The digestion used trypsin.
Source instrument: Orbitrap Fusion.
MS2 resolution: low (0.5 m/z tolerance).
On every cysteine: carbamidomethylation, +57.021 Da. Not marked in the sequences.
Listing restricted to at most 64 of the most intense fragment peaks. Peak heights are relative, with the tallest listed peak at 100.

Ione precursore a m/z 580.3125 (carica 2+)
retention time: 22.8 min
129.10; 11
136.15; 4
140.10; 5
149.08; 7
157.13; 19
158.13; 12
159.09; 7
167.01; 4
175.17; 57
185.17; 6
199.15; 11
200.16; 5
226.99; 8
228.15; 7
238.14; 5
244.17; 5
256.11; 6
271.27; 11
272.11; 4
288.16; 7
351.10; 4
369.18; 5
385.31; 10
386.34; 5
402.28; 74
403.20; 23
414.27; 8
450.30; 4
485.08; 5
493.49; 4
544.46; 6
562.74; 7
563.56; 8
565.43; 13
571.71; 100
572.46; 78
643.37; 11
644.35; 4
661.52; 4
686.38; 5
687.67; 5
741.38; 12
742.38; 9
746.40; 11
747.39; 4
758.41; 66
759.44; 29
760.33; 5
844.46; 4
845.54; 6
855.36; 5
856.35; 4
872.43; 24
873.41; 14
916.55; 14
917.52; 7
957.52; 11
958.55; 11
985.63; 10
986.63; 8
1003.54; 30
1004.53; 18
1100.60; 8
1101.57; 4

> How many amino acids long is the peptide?
Residues: 11.

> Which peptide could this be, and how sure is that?
RSAVSAADNLR (firm)

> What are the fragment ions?
129.10: a1
157.13: y1-18
175.17: y1
244.17: b2
271.27: y2-17
288.16: y2
385.31: y3-17
402.28: y3
403.20: y3 M+1
414.27: b4
571.71: precursor-18^2+
643.37: b7
644.35: b7 M+1
741.38: b8-17
746.40: y7
747.39: y7 M+1
758.41: b8
759.44: b8 M+1
844.46: a9
845.54: y8
855.36: b9-17
872.43: b9
873.41: b9 M+1
916.55: y9
917.52: y9 M+1
957.52: a10
985.63: b10
1003.54: y10
1004.53: y10 M+1